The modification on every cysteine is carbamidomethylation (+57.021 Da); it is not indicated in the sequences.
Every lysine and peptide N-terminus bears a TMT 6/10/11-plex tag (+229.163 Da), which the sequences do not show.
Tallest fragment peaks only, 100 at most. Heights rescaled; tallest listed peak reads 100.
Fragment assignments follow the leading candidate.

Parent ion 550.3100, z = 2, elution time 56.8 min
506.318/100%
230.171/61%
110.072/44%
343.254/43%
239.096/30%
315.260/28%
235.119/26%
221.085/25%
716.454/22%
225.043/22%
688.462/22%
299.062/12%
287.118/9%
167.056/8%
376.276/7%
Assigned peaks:
mz,ion
110.07,imm. H
230.17,whole tag
235.12,internal-PH
287.12,y_2
315.26,a_1
343.25,b_1
506.32,b_2
688.46,a_4
716.45,b_4
Best hit: IYPLPHM (almost certain)
Elemental formula: C50[13C]4H83N10[15N]O11S
Protein: Succinate dehydrogenase [ubiquinone] iron-sulfur subunit, mitochondrial (sdhb, A5PL98)
Location: 126-132
Taxon: Danio rerio
Order not shown by the fragments: P3-L4, H6-M7

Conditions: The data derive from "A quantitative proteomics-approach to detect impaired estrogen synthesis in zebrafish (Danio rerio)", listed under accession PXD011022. Sample source (organism): Danio rerio. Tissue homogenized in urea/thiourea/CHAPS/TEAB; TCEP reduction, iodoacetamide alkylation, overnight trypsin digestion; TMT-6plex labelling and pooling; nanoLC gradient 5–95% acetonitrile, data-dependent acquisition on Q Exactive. Sample conditions: material: liver; time: 21 days exposure. Enzyme used for proteolysis: trypsin. The mass spectrometer was Q Exactive.